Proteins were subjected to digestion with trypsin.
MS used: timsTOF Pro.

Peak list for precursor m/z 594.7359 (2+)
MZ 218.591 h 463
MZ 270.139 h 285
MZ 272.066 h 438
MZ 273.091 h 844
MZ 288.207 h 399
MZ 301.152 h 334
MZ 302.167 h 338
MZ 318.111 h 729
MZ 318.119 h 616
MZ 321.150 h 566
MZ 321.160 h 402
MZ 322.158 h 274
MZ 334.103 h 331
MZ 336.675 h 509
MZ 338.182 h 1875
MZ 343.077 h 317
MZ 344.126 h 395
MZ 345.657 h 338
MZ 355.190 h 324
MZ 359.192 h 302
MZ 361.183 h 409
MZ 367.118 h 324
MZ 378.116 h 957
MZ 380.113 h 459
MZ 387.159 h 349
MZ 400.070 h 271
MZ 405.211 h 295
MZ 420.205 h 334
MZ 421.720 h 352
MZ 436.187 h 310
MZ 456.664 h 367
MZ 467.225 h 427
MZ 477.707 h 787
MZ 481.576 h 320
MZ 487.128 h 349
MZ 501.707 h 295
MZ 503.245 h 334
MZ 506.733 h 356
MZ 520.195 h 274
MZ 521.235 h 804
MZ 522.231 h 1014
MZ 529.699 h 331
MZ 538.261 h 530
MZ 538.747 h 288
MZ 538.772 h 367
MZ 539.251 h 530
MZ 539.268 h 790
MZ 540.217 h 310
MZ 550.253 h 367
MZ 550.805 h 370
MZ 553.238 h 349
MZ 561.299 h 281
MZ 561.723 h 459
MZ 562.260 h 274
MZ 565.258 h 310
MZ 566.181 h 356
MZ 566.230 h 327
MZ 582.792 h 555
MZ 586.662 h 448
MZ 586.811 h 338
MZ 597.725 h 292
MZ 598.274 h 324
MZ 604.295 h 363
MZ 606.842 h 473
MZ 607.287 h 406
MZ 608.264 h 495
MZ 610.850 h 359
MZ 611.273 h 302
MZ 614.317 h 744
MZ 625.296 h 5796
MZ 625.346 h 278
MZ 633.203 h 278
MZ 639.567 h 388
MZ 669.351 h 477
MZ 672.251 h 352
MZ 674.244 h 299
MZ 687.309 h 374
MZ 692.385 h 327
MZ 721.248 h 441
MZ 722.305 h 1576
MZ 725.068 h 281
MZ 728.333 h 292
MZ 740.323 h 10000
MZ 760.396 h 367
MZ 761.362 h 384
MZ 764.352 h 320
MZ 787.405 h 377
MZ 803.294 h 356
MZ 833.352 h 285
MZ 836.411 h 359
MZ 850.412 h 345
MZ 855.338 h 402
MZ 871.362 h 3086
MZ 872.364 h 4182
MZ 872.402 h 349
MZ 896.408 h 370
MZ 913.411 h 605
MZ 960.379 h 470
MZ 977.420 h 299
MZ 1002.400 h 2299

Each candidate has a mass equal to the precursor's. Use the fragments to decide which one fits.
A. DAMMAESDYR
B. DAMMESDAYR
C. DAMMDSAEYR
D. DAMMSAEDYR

DAMMDSAEYR, choice C. Matching b and y ions: 8 for A, 8 for B, 10 for C and 7 for D.

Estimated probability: 99%
Fragment matches:
ion	m/z
b3	318.11
y2-NH3	321.16
y2	338.18
MMD internal	378.12
y7²⁺	436.19
y3	467.23
y8²⁺	501.71
y4-NH3	521.24
y4	538.26
y5-H2O	607.29
y5-NH3	608.26
y5	625.30
b6-H2O	633.20
y6-H2O	722.31
y6	740.32
y7	871.36
y8	1002.40